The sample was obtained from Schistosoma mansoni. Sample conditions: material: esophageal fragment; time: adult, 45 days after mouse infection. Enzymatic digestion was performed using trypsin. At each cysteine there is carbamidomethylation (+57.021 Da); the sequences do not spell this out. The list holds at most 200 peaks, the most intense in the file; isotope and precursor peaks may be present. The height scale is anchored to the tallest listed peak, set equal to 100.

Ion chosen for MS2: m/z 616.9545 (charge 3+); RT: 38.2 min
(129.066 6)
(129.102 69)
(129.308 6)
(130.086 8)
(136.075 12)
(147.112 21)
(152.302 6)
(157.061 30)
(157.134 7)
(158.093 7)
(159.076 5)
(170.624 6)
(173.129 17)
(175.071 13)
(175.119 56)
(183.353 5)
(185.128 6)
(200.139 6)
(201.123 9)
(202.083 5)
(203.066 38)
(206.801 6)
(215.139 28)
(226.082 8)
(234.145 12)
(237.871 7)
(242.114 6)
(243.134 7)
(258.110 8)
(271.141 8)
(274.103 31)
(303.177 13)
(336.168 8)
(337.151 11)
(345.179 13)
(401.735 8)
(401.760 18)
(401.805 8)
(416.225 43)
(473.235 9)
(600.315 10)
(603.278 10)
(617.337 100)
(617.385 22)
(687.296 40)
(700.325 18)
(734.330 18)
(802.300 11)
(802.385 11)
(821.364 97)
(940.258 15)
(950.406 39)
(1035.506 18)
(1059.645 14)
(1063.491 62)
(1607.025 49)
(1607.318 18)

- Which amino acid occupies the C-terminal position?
  K, lysine.

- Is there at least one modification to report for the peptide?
  No, there is none to report.

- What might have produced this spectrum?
  * SDAIENGVLESNEQESK	99%

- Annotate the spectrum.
  129.102 y1-H2O | 130.086 y1-NH3 | 147.112 y1 | 175.071 a2 | 203.066 b2 | 234.145 y2 | 271.141 int NGV | 274.103 b3 | 345.179 y3-H2O | 473.235 y4-H2O | 687.296 b7 | 734.330 y6 | 821.364 y7 | 950.406 y8 | 1063.491 y9

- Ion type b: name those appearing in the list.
  b2, b3 and b7.

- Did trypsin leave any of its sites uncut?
  It has none.

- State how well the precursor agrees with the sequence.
  The expected m/z is 616.9534, making the error +1.7 ppm.

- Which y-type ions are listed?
  y1, y2, y6, y7, y8 and y9.